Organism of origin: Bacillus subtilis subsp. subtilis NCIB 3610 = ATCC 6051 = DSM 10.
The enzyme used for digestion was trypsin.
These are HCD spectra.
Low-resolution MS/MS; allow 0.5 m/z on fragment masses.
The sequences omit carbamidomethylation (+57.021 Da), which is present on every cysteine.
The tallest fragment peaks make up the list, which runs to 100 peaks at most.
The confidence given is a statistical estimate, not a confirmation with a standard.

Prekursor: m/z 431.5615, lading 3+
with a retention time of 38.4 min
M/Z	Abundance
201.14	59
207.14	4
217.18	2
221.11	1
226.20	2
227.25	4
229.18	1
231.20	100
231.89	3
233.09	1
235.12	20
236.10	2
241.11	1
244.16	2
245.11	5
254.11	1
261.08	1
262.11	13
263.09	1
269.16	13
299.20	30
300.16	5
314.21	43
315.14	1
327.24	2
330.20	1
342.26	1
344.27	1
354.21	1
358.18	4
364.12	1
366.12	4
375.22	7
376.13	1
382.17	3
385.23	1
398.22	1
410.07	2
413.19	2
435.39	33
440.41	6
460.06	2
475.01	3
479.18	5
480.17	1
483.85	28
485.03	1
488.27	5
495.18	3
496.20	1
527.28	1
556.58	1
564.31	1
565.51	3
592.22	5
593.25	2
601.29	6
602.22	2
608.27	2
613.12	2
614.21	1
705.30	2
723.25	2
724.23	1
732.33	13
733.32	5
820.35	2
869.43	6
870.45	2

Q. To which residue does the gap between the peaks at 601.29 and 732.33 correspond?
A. The two peaks differ by 131.04; this matches methionine (M), residue mass 131.04.

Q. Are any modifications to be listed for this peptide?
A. Modifications to report: none.

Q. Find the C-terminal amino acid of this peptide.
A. Lysine, written K.

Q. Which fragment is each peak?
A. 262.11 (y2); 375.22 (y3); 488.27 (y4); 601.29 (y5); 732.33 (y6); 869.43 (y7); 435.39 (y7(2+)); 483.85 (y8(2+)); 327.24 (b2); 244.16 (y2-H2O); 299.20 (a2); 376.13 (y3+i); 602.22 (y5+i); 733.32 (y6+i); 870.45 (y7+i)

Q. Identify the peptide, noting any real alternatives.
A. YYPHMLIIDK, 0.99

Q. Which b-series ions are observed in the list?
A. b2.

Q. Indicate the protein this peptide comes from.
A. Uncharacterized protein (zpbU, S5DQ55), residues 51 to 60.

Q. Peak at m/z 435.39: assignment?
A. m/z 435.39 represents y7(2+), namely the last 7 residues (HMLIIDK), charge 2+.